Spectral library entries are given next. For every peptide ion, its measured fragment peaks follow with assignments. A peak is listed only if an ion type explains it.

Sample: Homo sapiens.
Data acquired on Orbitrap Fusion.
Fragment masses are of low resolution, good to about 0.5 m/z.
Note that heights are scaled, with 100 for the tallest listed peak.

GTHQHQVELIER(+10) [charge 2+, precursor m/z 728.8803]
167.11 6 y1-18
185.17 27 y1
278.13 16 b3-18
296.13 31 b3
314.14 9 y2
406.30 6 b4-18
424.23 25 b4
427.22 7 y3
517.29 10 y8^2
533.35 12 a5
540.34 15 y4
561.31 11 b5
572.46 22 b10^2 or y9-18^2
650.03 33 y10^2
669.30 14 y5
689.39 24 b6
690.27 6 b6 iso1
719.72 26 precursor-18^2
768.48 29 y6
769.45 7 y6 iso1
878.54 9 y7-18
896.50 37 y7
897.45 19 y7 iso1
917.49 6 b8
1015.57 7 y8-18
1030.54 7 b9
1033.55 100 y8
1034.55 43 y8 iso1
1143.63 9 b10
1144.63 13 y9-17
1145.55 6 y9-17 iso1
1161.58 42 y9
1162.64 24 y9 iso1
ID confidence: firm, 99%

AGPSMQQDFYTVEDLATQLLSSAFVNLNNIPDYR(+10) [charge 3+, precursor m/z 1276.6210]
185.09 13 y1
348.18 98 y2
426.16 7 b5-18
444.32 7 b5
445.17 8 y3-18
542.20 9 y4-18
560.31 100 y4
561.31 25 y4 iso1
572.24 9 b6
673.28 12 y5
700.25 6 b7
787.41 8 y6
815.37 11 b8
816.42 6 b8 iso1
877.59 9 b16^2
901.43 22 y7
902.46 10 y7 iso1
927.75 7 b17^2
962.35 11 b9
963.37 8 b9 iso1
1014.48 11 y8
1015.52 8 y8 iso1
1048.71 21 b19^2
1111.47 7 y9-17
1125.44 17 b10
1126.42 15 b10 iso1
1128.51 38 y9
1129.53 26 y9 iso1
1208.46 7 b11-18
1209.49 11 b11-17 or y10-18
1226.47 12 b11
1227.57 26 y10
1228.57 20 y10 iso1
1307.56 7 b12-18
1325.49 7 b12
1374.67 26 y11
1375.67 23 y11 iso1
1445.67 12 y12
1446.64 13 y12 iso1
1532.66 10 y13
1533.70 12 y13 iso1
1569.57 8 b14
1619.71 16 y14
1732.83 7 y15
1733.79 9 y15 iso1
ID confidence: firm, 99%